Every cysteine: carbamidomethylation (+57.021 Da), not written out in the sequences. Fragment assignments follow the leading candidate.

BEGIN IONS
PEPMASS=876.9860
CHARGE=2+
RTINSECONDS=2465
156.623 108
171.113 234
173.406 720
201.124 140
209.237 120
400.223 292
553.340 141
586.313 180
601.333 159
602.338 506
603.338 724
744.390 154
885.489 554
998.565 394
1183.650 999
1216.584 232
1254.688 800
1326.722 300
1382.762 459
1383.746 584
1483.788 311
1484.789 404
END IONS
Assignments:
885.489 → y7+
998.565 → y8+ +I
1183.650 → y10+ +GQ
1254.688 → y11+ +A
1382.762 → y13+ +GA
1483.788 → y14+ +T
171.113 → b2+ +VA
201.124 → internal VT
1484.789 → y14+ iso1
Best hit: VAVTGAAGQISYSLLFR
ID confidence: 90%
Modifications: none
Molecular formula: C80H129N21O23
Calculated mass: 1751.9570 Da
Error: +0.2 ppm
Share of listed intensity explained: 50%
Bond coverage: 7 of 16
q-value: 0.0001
Protein: Malate dehydrogenase (mdh, A0A0D8FV66)
Residues: 7-23

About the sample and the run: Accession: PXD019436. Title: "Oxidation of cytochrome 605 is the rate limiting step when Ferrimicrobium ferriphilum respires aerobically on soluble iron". The sample under study is from Ferrimicrobium acidiphilum DSM 19497. Conditions of this sample: strain: DSM 19497; material: cells. Cleaved with trypsin. Instrument: Orbitrap Fusion (fragmentation by HCD).